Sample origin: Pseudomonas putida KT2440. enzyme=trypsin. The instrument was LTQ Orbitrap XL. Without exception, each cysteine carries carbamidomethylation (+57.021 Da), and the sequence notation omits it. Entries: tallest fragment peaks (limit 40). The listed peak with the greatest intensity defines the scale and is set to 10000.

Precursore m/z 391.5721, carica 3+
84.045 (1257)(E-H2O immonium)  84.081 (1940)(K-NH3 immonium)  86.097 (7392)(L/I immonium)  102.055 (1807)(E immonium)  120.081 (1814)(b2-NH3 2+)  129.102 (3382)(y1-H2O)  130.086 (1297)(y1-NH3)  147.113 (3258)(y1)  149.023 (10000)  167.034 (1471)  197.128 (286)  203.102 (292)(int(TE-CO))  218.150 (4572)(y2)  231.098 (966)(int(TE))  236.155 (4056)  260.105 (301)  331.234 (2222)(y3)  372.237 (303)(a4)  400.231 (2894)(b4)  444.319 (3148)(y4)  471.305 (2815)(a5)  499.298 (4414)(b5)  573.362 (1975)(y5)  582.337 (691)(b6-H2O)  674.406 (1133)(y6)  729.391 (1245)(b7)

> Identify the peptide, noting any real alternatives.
{"VRGSVTELLAK": "99%"}

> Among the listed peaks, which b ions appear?
b4, b5 and b7.

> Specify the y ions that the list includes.
y1, y2, y3, y4, y5 and y6.

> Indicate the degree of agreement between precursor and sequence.
Calc. m/z 391.5714, error +1.7 ppm.

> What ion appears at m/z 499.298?
The ion b5 accounts for m/z 499.298: the first 5 residues (VRGSV), charge 1+.